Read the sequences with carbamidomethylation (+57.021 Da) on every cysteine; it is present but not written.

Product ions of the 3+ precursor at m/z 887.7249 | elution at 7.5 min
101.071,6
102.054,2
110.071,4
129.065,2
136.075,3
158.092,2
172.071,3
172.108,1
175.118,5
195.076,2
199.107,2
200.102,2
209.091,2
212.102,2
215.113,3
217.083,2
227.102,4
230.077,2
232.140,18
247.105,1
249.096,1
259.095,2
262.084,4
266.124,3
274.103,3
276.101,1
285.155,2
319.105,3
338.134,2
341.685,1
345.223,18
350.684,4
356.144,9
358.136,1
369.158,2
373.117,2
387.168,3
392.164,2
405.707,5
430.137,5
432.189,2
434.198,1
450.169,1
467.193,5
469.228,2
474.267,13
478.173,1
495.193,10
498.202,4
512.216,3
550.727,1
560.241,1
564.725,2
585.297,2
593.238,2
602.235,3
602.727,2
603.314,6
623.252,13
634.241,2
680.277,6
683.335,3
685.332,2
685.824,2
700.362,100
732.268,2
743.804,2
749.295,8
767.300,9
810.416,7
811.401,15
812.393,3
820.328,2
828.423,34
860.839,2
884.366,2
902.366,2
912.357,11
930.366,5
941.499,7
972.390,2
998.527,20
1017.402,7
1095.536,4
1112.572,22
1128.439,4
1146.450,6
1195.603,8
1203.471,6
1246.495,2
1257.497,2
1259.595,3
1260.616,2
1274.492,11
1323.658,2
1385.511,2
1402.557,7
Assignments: y1 = 175.118, y2 = 232.140, y3 = 345.223, y4 = 474.267, y5 = 603.314, y6 = 700.362, y6²⁺ = 350.684, y7 = 828.423, y8 = 941.499, y9 = 998.527, y10 = 1112.572, y11 = 1259.595, b2 = 230.077, b3 = 358.136, b4 = 495.193, b5 = 623.252, b6 = 680.277, b7 = 767.300, b8 = 930.366, b9 = 1017.402, b10 = 1146.450, b11 = 1203.471, b11²⁺ = 602.235, b12 = 1274.492, b13 = 1402.557, b16²⁺ = 860.839, y1-NH3 = 158.092, y2-NH3 = 215.113, y5-H2O = 585.297, y6-NH3 = 683.335, y6-H2O²⁺ = 341.685, y7-H2O = 810.416, y7-NH3 = 811.401, y7-H2O²⁺ = 405.707, y10-NH3 = 1095.536, y11-CH4SO = 1195.603, y12-CH4SO = 1323.658, y12-H2O²⁺ = 685.332, y12-NH3²⁺ = 685.824, b4-NH3 = 478.173, b7-H2O = 749.295, b8-H2O = 912.357, b10-H2O = 1128.439, b10-H2O²⁺ = 564.725, b11-H2O²⁺ = 593.238, b12-NH3 = 1257.497, b13-NH3 = 1385.511, b18-H2O²⁺ = 972.390, internal GA = 129.065, internal NG = 172.071, internal AQ-CO = 172.108, internal PE-CO = 199.107, internal AQ = 200.102, internal PE-H2O = 209.091, internal SE = 217.083, internal PE = 227.102, internal M[+15.9949]N = 262.084, internal QH = 266.124, internal SEG = 274.103, internal QM[+15.9949] = 276.101, internal NGI = 285.155, internal M[+15.9949]NG = 319.105, internal SYS = 338.134, internal PEE = 356.144, internal M[+15.9949]NGI = 432.189, internal PEEI = 469.228, immonium Q = 101.071, immonium E = 102.054, immonium H = 110.071, immonium Y = 136.075
Peptide call: DNQHQGSYSEGAQM[+15.9949]NGIQPEEIGR
Conf.: 99%
Formula: C107H165N35O43S; Calculated mass: 2660.1521 Da; Precursor error: +0.3 ppm; Explained intensity: 89%; Cleavages seen: 22 of 23; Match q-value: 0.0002; Stretches of unproven order: D1-N2

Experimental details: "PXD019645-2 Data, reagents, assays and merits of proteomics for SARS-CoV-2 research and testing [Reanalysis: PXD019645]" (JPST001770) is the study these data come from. Proteins were subjected to digestion with trypsin. What were the spectra measured on? Orbitrap Fusion Lumos.